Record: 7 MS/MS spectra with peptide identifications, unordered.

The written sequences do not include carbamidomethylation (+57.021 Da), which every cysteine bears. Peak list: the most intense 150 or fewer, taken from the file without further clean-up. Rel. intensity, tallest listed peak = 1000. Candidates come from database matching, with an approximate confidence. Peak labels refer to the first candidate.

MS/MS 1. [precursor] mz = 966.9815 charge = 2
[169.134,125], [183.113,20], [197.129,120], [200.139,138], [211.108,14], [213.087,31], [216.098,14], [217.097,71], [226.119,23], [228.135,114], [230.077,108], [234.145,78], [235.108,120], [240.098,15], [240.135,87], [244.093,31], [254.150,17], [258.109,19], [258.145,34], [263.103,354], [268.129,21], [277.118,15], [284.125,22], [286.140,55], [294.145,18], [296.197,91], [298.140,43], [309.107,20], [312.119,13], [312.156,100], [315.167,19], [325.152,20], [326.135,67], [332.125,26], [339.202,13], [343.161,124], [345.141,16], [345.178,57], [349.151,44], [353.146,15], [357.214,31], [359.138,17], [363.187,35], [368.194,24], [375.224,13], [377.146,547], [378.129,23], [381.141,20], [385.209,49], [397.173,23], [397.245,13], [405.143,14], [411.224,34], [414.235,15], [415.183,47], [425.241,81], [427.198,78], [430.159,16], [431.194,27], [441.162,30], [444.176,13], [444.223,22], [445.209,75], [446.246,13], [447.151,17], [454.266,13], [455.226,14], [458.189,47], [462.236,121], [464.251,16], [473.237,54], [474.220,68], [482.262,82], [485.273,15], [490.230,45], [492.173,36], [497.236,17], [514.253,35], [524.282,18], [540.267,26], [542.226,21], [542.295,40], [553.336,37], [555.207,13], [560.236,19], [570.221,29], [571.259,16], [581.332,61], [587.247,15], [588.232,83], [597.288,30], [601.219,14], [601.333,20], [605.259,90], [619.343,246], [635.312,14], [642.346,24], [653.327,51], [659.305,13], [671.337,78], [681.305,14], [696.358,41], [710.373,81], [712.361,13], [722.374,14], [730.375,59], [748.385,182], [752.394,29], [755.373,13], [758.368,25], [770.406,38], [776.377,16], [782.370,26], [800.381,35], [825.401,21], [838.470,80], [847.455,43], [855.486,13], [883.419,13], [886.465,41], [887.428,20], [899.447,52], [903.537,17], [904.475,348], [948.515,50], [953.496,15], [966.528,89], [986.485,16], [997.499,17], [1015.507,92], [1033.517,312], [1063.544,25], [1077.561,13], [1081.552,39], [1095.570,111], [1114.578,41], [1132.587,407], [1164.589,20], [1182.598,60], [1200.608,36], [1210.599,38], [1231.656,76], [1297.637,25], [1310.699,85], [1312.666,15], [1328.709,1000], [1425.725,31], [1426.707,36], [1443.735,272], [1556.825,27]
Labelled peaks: 234.145 [y2 +SK] | 363.187 [y3 +E] | 619.343 [y5 +KQ] | 748.385 [y6 +E] | 847.455 [y7 +V] | 904.475 [y8 +G] | 1033.517 [y9 +E] | 1132.587 [y10 +V] | 1231.656 [y11 +V] | 1328.709 [y12 +P] | 1443.735 [y13 +D] | 722.374 [y13++] | 1556.825 [y14 +I] | 263.103 [b2 +FD] | 377.146 [b3 +N] | 490.230 [b4 +I] | 605.259 [b5 +D] | 345.178 [y3-H2O] | 473.237 [y4-H2O] | 474.220 [y4-NH3] | 601.333 [y5-H2O] | 730.375 [y6-H2O] | 886.465 [y8-H2O] | 444.223 [y8-NH3++] | 1015.507 [y9-H2O] | 1114.578 [y10-H2O] | 1310.699 [y12-H2O] | 1425.725 [y13-H2O] | 1426.707 [y13-NH3] | 770.406 [y14-NH3++] | 359.138 [b3-H2O] | 587.247 [b5-H2O] | 588.232 [b5-NH3] | 883.419 [b8-NH3] | 235.108 [a2] | 349.151 [a3] | 462.236 [a4] | 169.134 [PV-CO internal] | 197.129 [PV internal] | 200.139 [NI-CO internal] | 213.087 [DP internal] | 228.135 [NI internal] | 230.077 [DN internal] | 240.098 [QE-H2O internal] | 240.135 [EK-H2O internal] | 258.109 [QE internal] | 258.145 [EK internal] | 268.129 [VEG-H2O internal] | 286.140 [VEG internal] | 296.197 [PVV internal] | 312.156 [DPV internal] | 339.202 [VEK-H2O internal] | 343.161 [DNI internal] | 345.141 [QES internal] | 357.214 [VEK internal] | 385.209 [VVEG internal] | 411.224 [DPVV internal] | 414.235 [GVEK internal] | 415.183 [EGVE internal] | 425.241 [IDPV internal] | 458.189 [DNID internal] | 482.262 [PVVEG internal] | 485.273 [VEKQ internal] | 581.332 [PVVEGV internal]
Ranking:
1. FDNIDPVVEGVEKQESK - 99%
Elemental formula: C84H133N21O31
Precursor error: +0.4 ppm
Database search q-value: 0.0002
Taxon: Caenorhabditis elegans
Order not shown by the fragments: F1-D2, K13-Q14, S16-K17

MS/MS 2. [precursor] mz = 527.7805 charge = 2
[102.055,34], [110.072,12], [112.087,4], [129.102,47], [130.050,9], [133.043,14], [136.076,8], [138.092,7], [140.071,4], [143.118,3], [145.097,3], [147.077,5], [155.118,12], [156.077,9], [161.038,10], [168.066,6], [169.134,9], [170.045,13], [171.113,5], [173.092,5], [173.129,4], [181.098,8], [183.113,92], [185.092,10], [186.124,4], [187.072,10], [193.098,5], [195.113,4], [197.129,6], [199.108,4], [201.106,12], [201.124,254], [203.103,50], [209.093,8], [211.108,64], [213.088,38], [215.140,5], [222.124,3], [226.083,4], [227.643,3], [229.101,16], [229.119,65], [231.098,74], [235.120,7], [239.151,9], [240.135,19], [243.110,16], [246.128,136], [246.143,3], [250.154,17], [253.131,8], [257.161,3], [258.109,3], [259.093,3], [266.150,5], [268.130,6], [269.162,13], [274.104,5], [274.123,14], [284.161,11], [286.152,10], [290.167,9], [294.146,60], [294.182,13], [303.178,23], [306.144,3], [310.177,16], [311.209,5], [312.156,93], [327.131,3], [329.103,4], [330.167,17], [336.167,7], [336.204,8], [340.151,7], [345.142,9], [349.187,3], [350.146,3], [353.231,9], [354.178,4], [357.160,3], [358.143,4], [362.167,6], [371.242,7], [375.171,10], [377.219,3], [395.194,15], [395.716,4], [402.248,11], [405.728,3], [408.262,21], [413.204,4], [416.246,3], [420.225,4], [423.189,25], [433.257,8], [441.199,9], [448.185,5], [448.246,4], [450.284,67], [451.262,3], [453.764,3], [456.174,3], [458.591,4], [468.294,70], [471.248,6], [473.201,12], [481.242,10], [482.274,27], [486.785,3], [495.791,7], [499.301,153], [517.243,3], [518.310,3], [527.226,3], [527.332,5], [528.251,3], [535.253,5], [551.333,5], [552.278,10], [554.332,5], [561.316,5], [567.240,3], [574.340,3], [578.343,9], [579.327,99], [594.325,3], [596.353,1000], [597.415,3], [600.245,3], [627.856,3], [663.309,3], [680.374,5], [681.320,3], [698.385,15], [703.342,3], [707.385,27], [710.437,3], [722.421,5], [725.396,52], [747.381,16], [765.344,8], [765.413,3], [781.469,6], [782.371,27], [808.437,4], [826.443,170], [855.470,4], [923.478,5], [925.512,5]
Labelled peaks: 147.077 [y1 +Q] | 303.178 [y2 +R] | 402.248 [y3 +V] | 499.301 [y4 +P] | 250.154 [y4++] | 596.353 [y5 +P] | 725.396 [y6 +E] | 826.443 [y7 +T] | 925.512 [y8 +V] | 229.119 [b2 +EV] | 330.167 [b3 +T] | 130.050 [y1-NH3] | 286.152 [y2-NH3] | 482.274 [y4-NH3] | 579.327 [y5-NH3] | 290.167 [y5-NH3++] | 707.385 [y6-H2O] | 808.437 [y7-H2O] | 211.108 [b2-H2O] | 312.156 [b3-H2O] | 441.199 [b4-H2O] | 102.055 [a1] | 201.124 [a2] | 169.134 [PV-CO internal] | 195.113 [PP internal] | 197.129 [PV internal] | 203.103 [TE-CO internal] | 213.088 [TE-H2O internal] | 231.098 [TE internal] | 294.182 [PPV internal] | 353.231 [PVR internal] | 450.284 [PPVR internal] | 112.087 [immonium R-NH3]
Ranking:
1. EVTEPPVRQ - 99%
Elemental formula: C45H75N13O16
Precursor error: +0.9 ppm
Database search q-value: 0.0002
Taxon: Caenorhabditis elegans
Order not shown by the fragments: none

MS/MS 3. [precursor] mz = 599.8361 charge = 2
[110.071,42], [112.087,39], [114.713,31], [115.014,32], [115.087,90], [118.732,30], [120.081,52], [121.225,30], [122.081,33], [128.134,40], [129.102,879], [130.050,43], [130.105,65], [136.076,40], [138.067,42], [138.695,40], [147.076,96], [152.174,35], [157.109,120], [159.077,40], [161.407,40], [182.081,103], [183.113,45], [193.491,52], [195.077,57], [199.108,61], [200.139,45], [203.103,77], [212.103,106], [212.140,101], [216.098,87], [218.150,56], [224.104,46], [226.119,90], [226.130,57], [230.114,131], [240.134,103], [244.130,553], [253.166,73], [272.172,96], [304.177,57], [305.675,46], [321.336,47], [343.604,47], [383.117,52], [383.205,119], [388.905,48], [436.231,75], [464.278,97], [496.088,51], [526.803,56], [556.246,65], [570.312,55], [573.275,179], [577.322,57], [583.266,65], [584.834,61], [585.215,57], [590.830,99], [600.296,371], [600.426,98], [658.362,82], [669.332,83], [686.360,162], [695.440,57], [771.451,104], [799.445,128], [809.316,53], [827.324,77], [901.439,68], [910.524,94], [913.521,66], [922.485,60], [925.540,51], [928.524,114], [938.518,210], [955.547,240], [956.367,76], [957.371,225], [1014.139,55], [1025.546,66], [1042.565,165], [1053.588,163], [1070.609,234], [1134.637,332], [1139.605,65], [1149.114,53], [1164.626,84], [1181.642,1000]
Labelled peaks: 147.076 [y1 +Q] | 244.130 [y2 +P] | 928.524 [y8] | 1042.565 [y9 +N] | 573.275 [b5] | 686.360 [b6 +I] | 799.445 [b7 +I] | 955.547 [b8 +R] | 526.803 [b9++ +P] | 130.050 [y1-NH3] | 226.119 [y2-H2O] | 383.205 [y3-NH3] | 1025.546 [y9-NH3] | 556.246 [b5-NH3] | 669.332 [b6-NH3] | 938.518 [b8-NH3] | 658.362 [a6] | 771.451 [a7] | 590.830 [parent-H2O++] | 112.087 [immonium R-NH3]
Ranking:
1. RNSSQIIRPQ - 99%
Elemental formula: C49H87N19O16
Precursor error: -0.1 ppm
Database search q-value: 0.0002
Taxon: Caenorhabditis elegans
Order not shown by the fragments: S3-Q5

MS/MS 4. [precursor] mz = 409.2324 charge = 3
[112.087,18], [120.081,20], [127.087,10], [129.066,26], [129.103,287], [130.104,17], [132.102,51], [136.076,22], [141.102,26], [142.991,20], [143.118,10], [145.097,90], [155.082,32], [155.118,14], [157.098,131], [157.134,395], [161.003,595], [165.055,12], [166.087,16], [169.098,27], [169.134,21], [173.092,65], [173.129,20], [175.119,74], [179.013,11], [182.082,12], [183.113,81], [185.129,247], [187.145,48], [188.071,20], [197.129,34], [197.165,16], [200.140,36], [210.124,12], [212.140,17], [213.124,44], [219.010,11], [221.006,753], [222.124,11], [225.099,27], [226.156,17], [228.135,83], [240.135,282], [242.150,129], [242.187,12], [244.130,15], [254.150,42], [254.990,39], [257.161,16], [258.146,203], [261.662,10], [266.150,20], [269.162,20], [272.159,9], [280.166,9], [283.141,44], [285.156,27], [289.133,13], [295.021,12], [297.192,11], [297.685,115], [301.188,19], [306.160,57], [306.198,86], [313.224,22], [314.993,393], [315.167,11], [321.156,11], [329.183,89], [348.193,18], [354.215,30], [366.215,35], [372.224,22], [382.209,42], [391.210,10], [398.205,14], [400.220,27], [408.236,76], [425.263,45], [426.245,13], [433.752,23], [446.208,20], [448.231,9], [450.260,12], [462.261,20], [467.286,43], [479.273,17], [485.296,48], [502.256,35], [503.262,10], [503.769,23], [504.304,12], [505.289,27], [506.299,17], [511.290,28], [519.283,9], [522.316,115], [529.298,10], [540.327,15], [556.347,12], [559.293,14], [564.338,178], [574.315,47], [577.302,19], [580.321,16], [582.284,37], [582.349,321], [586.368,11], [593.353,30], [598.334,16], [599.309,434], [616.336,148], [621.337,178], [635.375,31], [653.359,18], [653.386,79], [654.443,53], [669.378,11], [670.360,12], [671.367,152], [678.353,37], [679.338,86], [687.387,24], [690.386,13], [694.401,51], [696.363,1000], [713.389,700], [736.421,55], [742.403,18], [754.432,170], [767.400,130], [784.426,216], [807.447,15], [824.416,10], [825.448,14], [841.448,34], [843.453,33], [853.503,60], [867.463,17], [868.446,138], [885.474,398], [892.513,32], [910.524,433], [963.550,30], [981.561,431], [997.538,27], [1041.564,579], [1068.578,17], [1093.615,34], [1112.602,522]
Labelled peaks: 306.160 [y2 +RM] | 462.261 [y3 +R] | 519.283 [y4 +G] | 616.336 [y5 +P] | 713.389 [y6 +P] | 784.426 [y7 +A] | 885.474 [y8 +T] | 1041.564 [y10 +GV] | 1112.602 [y11 +A] | 185.129 [b2 +IA] | 242.150 [b3 +G] | 289.133 [y2-NH3] | 502.256 [y4-NH3] | 599.309 [y5-NH3] | 696.363 [y6-NH3] | 767.400 [y7-NH3] | 867.463 [y8-H2O] | 868.446 [y8-NH3] | 157.134 [a2] | 127.087 [PG-CO internal] | 129.066 [AG internal] | 129.103 [GV-CO internal] | 141.102 [AP-CO internal] | 145.097 [TA-CO internal] | 155.082 [PG internal] | 157.098 [GV internal] | 169.098 [AP internal] | 173.092 [TA internal] | 228.135 [AGV internal] | 240.135 [GVT-H2O internal] | 254.150 [VTA-H2O internal] | 258.146 [GVT internal] | 266.150 [APP internal] | 272.159 [VTA internal] | 329.183 [AGVT internal] | 408.236 [PPGR internal] | 467.286 [PGRR internal] | 564.338 [PPGRR internal] | 112.087 [immonium R-NH3] | 130.104 [GV-CO internal iso1] | 503.262 [y4-NH3 iso1]
Ranking:
1. IAGVTAPPGRRM - 99%
Elemental formula: C52H92N18O14S
Precursor error: -0.6 ppm
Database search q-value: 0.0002
Order not shown by the fragments: R11-M12

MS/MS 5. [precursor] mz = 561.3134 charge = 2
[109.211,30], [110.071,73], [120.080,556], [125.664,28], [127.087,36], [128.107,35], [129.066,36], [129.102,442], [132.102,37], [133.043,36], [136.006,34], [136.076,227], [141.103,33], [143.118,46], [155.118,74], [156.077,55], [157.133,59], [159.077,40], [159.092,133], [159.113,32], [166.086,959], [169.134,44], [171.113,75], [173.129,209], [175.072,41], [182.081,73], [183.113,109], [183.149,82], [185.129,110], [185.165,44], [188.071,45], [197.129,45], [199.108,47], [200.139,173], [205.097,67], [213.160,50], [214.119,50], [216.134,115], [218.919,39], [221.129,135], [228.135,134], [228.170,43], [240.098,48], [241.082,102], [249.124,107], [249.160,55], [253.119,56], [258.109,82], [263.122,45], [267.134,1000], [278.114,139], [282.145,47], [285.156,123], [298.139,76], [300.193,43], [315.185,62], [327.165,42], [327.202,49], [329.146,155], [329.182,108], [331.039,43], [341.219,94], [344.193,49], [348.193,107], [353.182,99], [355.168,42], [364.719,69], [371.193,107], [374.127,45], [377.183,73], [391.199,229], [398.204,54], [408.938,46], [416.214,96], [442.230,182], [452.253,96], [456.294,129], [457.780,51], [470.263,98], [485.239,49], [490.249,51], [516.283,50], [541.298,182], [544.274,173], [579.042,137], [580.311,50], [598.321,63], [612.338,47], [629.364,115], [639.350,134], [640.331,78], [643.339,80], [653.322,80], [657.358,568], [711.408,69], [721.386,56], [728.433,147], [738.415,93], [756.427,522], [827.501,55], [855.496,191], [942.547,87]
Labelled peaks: 166.086 [y1 +F] | 267.134 [y2 +T] | 216.134 [b2 +SK] | 416.214 [b4 +AE] | 544.274 [b5 +Q] | 657.358 [b6 +L] | 329.182 [b6++] | 756.427 [b7 +V] | 855.496 [b8 +V] | 249.124 [y2-H2O] | 348.193 [y3-H2O] | 199.108 [b2-NH3] | 398.204 [b4-H2O] | 639.350 [b6-H2O] | 640.331 [b6-NH3] | 738.415 [b7-H2O] | 470.263 [b9-NH3++] | 629.364 [a6] | 728.433 [a7] | 827.501 [a8] | 185.165 [LV-CO internal] | 200.139 [KA internal] | 213.160 [LV internal] | 240.098 [EQ-H2O internal] | 258.109 [EQ internal] | 300.193 [VVT internal] | 329.146 [AEQ internal] | 341.219 [QLV internal] | 353.182 [EQL-H2O internal] | 371.193 [EQL internal] | 442.230 [AEQL internal] | 120.080 [immonium F]
Ranking:
1. SKAEQLVVTF - 98%
Elemental formula: C51H84N12O16
Precursor error: -0.5 ppm
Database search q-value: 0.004
Order not shown by the fragments: S1-K2, A3-E4

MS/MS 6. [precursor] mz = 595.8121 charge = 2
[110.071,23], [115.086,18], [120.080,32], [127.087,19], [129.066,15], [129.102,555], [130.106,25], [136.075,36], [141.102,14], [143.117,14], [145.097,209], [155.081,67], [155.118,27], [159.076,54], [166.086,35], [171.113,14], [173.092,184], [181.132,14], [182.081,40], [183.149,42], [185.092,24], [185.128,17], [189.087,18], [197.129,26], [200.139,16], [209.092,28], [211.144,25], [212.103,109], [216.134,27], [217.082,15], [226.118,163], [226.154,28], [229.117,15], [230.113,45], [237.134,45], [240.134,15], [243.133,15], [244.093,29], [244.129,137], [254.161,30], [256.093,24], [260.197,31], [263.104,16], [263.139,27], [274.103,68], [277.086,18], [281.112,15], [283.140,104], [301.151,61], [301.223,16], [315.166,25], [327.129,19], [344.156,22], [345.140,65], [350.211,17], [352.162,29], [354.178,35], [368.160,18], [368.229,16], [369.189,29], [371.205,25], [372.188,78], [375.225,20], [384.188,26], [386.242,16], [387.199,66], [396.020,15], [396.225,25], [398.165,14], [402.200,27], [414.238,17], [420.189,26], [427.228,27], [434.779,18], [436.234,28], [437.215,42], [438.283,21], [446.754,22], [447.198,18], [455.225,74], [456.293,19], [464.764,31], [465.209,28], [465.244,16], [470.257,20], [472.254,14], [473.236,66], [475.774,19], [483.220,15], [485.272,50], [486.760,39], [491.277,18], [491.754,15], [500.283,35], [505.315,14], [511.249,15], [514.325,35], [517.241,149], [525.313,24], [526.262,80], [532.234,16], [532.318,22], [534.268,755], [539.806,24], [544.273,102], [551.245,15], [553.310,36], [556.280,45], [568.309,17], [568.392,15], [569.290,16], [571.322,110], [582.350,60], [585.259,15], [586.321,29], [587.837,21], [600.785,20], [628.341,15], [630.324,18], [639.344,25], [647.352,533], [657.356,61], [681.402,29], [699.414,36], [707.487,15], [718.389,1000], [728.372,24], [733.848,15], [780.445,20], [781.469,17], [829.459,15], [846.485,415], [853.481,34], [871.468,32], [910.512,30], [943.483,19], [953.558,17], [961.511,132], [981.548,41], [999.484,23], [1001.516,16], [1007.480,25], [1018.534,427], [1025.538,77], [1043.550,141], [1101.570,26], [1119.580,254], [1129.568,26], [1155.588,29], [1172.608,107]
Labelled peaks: 166.086 [y1 +F] | 281.112 [y2 +D] | 437.215 [y3 +R] | 534.268 [y4 +P] | 647.352 [y5 +L] | 718.389 [y6 +A] | 846.485 [y7 +K] | 961.511 [y8 +D] | 1018.534 [y9 +G] | 1119.580 [y10 +T] | 173.092 [b2 +AT] | 230.113 [b3 +G] | 345.140 [b4 +D] | 473.236 [b5 +K] | 544.273 [b6 +A] | 657.356 [b7 +L] | 910.512 [b9 +PR] | 1025.538 [b10 +D] | 263.104 [y2-H2O] | 420.189 [y3-NH3] | 517.241 [y4-NH3] | 630.324 [y5-NH3] | 829.459 [y7-NH3] | 472.254 [y8-H2O++] | 1101.570 [y10-H2O] | 155.081 [b2-H2O] | 212.103 [b3-H2O] | 327.129 [b4-H2O] | 455.225 [b5-H2O] | 526.262 [b6-H2O] | 639.344 [b7-H2O] | 446.754 [b9-H2O++] | 145.097 [a2] | 159.076 [TG internal] | 183.149 [LP-CO internal] | 185.128 [AL internal] | 200.139 [KA internal] | 211.144 [LP internal] | 216.134 [DK-CO internal] | 244.129 [DK internal] | 254.161 [PR internal] | 256.093 [TGD-H2O internal] | 274.103 [TGD internal] | 301.151 [GDK internal] | 315.166 [DKA internal] | 369.189 [PRD internal] | 372.188 [GDKA internal] | 402.200 [TGDK internal] | 438.283 [ALPR internal] | 120.080 [immonium F]
Ranking:
1. ATGDKALPRDF - 99%
Elemental formula: C52H83N15O17
Precursor error: +0.4 ppm
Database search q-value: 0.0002
Taxon: Caenorhabditis elegans
Order not shown by the fragments: none

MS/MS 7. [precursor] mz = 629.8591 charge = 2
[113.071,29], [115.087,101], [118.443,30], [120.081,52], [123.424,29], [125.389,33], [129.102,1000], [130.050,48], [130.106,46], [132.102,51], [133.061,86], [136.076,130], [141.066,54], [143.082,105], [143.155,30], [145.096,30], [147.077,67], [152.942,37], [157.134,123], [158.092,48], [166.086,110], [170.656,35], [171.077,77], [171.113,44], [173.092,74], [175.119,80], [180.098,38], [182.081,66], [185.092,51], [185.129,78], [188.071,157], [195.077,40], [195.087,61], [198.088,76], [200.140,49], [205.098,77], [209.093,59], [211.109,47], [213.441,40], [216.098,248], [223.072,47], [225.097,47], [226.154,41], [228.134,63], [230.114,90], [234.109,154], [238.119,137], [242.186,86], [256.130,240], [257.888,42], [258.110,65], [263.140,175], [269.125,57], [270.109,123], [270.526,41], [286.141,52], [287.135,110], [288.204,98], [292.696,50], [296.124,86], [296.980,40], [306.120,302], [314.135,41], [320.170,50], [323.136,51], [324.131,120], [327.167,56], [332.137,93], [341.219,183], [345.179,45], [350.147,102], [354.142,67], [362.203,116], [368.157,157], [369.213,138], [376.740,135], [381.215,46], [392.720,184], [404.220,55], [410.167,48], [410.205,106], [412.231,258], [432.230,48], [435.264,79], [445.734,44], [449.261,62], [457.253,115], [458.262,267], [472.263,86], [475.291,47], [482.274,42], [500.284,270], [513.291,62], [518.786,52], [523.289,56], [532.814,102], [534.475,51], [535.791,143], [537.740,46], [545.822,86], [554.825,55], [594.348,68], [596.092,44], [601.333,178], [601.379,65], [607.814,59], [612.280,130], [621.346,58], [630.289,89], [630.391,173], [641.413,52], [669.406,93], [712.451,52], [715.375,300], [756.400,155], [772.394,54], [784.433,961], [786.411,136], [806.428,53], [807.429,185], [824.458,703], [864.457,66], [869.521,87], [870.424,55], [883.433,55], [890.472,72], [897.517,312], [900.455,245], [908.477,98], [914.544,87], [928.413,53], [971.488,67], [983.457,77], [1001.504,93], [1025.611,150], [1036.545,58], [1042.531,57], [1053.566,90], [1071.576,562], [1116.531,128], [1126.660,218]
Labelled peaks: 133.061 [y1 +N] | 234.109 [y2 +T] | 362.203 [y3 +K] | 475.291 [y4 +I] | 457.253 [b4] | 669.406 [b6 +LV] | 784.433 [b7 +D] | 392.720 [b7++] | 897.517 [b8 +I] | 449.261 [b8++] | 1025.611 [b9 +K] | 1126.660 [b10 +T] | 216.098 [y2-H2O] | 345.179 [y3-NH3] | 458.262 [y4-NH3] | 554.825 [b10-H2O++] | 641.413 [a6] | 869.521 [a8] | 621.346 [parent-NH3++] | 286.141 [GDL internal]
Ranking:
1. KRGDLVDIKTN - 99%
Elemental formula: C53H95N17O18
Precursor error: -0.4 ppm
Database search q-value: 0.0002
Taxon: Caenorhabditis elegans
Order not shown by the fragments: K1-D4, L5-V6

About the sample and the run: Origin (species): Caenorhabditis elegans. Proteins were cut into peptides with chymotrypsin.